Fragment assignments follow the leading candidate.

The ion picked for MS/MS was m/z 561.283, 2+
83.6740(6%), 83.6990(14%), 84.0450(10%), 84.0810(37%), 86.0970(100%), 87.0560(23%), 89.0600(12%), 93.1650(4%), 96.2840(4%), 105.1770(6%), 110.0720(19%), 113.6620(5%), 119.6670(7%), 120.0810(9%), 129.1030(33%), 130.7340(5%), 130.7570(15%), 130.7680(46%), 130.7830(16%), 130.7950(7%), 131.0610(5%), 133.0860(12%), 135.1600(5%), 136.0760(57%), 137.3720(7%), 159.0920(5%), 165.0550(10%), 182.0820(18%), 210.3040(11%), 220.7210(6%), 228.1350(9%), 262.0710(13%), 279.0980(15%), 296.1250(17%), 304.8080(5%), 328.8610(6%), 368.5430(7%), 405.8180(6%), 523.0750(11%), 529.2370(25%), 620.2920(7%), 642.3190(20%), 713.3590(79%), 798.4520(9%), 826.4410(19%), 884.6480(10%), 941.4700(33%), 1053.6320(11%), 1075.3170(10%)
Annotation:
- L/I immonium, 86.0970
- b6+, 713.3590
- Y immonium, 136.0760
- b4+, 529.2370
- N immonium, 87.0560
- b5+, 642.3190
- b7+, 826.4410
- y1+, 182.0820
- y2+, 296.1250
- y2-NH3+, 279.0980
- E-H2O immonium, 84.0450
- a7+, 798.4520
- internal LN, 228.1350
Putative peptide: QREDIALNY (very strong, 99%)
Mods: none
Matched intensity: 48%
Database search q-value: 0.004
Species: Homo sapiens
Neutral mass: 1120.551 Da
Order not shown by the fragments: Q1-D4

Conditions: The sample analysed here came from Homo sapiens. Experimental condition: material: leukemic blasts; clinical group: acute myeloid leukemia; extract: MHC class I peptides. Note that the peptides were measured with no protease digestion. Instrument | Q Exactive HF.